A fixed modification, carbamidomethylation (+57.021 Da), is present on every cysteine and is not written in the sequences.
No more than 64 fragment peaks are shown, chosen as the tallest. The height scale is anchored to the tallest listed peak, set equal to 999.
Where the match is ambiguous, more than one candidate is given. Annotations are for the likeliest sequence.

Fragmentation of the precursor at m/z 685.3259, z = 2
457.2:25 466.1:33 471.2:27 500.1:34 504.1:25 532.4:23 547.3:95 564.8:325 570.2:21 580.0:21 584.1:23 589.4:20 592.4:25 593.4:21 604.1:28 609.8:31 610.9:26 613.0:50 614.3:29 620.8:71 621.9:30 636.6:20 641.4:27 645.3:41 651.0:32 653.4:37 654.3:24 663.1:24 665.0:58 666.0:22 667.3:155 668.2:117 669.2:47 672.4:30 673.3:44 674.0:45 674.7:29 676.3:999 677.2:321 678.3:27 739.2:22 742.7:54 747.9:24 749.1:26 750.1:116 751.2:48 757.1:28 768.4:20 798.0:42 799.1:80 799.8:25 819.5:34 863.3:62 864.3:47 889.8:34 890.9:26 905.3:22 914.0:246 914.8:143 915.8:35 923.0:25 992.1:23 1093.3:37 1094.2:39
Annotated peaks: {"466.1": "y4", "547.3": "y9++", "613.0": "y5", "676.3": "prec-H2O++", "739.2": "b6-H2O", "750.1": "y6", "751.2": "y6 isotope", "757.1": "b6", "863.3": "y7", "1093.3": "y9"}
Shortlist:
1. EFTEIHFFGDK, confident
Modified residues: none
Formula: C65H88N14O19
Calculated monoisotopic mass: 1368.6350 Da
Stretches of unproven order: E1-F2, T3-E4, F8-K11

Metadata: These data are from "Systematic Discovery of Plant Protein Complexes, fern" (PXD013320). The material is from Ceratopteris richardii. Sample conditions: run type: fraction series; material: frond extract; extract: native extract, size exclusion chromatography. For digestion, trypsin was used. Instrument | Orbitrap Fusion. Fragment m/z values are accurate only to about 0.5.